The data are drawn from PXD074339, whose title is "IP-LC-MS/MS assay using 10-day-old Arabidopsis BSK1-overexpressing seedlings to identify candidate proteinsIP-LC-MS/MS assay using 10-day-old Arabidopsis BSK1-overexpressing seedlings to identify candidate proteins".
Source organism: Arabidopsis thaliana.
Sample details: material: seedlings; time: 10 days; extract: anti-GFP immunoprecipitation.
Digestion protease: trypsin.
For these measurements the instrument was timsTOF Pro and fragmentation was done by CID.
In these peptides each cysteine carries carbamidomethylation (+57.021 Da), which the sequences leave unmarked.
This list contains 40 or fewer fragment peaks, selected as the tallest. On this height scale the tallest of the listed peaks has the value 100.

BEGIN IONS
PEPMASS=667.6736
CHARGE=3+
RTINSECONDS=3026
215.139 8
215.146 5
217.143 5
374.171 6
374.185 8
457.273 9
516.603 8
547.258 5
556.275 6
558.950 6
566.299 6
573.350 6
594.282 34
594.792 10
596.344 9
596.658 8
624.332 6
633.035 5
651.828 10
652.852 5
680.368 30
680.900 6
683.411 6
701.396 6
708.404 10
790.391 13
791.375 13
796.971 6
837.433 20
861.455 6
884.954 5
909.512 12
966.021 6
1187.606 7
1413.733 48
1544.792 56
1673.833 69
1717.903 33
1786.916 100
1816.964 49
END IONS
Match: TIIEMLLPYHPECEKK
Certainty: fairly high
Competing matches: n/a
Molecular formula: C90H145N21O26S2 | Precursor mass error: -6.1 ppm | Backbone bonds with an ion: 7 of 15 | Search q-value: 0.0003 | Residues the ladder does not order: T1-I2, P8-H10, P11-K16
Annotation: 790.391 = y6, 594.282 = y9^2+ +PYH, 1413.733 = y11 +LL, 1544.792 = y12 +M, 1673.833 = y13 +E, 1786.916 = y14 +I, 215.139 = b2 +TI, 457.273 = b4 +IE, 701.396 = b6 +ML, 547.258 = y4-NH3, 884.954 = y14-H2O^2+